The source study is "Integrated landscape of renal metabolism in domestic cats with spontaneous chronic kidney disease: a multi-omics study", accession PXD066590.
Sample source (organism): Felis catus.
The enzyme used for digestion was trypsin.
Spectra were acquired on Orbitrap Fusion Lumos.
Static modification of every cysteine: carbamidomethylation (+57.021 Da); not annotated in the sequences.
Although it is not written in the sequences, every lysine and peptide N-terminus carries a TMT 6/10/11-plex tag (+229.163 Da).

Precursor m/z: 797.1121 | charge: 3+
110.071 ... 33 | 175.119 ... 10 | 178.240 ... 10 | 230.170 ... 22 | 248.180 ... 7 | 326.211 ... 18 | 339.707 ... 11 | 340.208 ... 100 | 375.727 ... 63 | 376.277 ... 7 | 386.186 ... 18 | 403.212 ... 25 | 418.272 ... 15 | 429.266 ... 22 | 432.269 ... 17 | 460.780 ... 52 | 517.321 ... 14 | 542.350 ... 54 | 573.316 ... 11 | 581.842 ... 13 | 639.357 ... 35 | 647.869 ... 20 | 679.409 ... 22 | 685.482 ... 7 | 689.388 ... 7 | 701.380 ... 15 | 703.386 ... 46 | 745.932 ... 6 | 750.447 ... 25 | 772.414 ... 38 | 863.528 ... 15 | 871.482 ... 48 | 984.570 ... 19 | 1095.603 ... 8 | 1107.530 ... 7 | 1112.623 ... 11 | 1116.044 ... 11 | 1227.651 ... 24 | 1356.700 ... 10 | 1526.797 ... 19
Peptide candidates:
* QALHAIGLEDQIVAQGIPMR	near certain, 98%
Modified residues: only the fixed ones
Calculated monoisotopic mass: 2388.3150 Da
Intensity explained: 86%
Bond coverage: 16 of 19
Order not shown by the fragments: Q1-A2, G16-I17, P18-M19
Peak identities: 110.071: imm. H; 175.119: y1; 230.170: tag ion; 340.208: b4++; 375.727: b5++; 386.186: y3-NH3; 403.212: y3; 429.266: b2; 432.269: b6++; 460.780: b7++; 517.321: b8++; 542.350: b3; 573.316: y5; 581.842: b9++; 639.357: b10++; 679.409: b4; 701.380: y6; 703.386: b11++; 750.447: b5; 772.414: y7; 863.528: b6; 871.482: y8; 984.570: y9; 1095.603: y10-NH3; 1112.623: y10; 1227.651: y11; 1356.700: y12; 1526.797: y14